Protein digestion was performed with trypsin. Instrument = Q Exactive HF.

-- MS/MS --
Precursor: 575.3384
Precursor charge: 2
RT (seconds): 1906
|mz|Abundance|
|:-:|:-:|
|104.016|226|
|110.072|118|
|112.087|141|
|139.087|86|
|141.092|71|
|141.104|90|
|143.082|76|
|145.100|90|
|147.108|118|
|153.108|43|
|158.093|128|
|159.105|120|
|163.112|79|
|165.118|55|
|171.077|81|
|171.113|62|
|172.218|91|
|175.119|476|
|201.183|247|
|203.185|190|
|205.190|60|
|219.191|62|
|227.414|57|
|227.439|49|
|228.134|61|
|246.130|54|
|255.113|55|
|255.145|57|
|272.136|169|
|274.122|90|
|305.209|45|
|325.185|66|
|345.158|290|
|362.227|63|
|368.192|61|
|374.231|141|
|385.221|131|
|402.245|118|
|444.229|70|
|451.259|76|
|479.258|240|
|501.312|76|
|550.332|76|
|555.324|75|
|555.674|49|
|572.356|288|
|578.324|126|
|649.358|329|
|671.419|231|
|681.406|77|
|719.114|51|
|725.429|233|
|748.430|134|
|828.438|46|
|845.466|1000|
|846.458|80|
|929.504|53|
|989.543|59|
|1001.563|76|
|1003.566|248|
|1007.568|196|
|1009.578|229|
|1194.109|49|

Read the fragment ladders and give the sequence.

The precursor ion (m/z 575.3384, charge 2+) has a neutral mass of 1148.662 Da.

y ladder, starting at 19.018 for water plus a proton, read from the C-terminus:
y1 175.119: +156.101 = R
y3 402.245: +227.126 = a gap, perhaps A + R, or L/I + N, or Q + V
y4 501.312: +99.067 = V
y5 572.356: +71.044 = A
y6 671.419: +99.063 = V
The whole peptide (MH+) lies 478.25 above the last y ion, matching maybe S + S, after taking off the terminal +304.21

b fragments, read from the N-terminus, starting with one proton (1.007):
b 479.258: +478.251 = maybe S + S, after taking off the terminal +304.21
b 578.324: +99.066 = V
b 649.358: +71.034 = A
b 748.430: +99.072 = V
The gap from the last b ion to the whole peptide (MH+, less water) is 383.23, which corresponds to a stretch that the mass alone does not identify

The steps fix (478.251 Da)VAV(227.126 Da)R, where a mass stands for residues that they leave open.

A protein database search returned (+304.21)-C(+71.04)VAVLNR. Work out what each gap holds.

478.251 Da is (+304.21)-C(+71.04), whose residues add up to 478.252.
227.126 Da is LN, whose residues add up to 227.127.
Calculated mass 1148.664 Da; observed 1148.662 Da.

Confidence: fairly high
Fragment annotation: 175.119 -> y1+, 402.245 -> y3+, 501.312 -> y4+, 572.356 -> y5+, 671.419 -> y6+, 479.258 -> b1+, 578.324 -> b2+, 649.358 -> b3+, 748.430 -> b4+, 158.093 -> y1-NH3+, 272.136 -> y2-NH3+, 385.221 -> y3-NH3+, 555.324 -> y5-NH3+, 451.259 -> a1+, 550.332 -> a2+, 112.087 -> R-NH3 immonium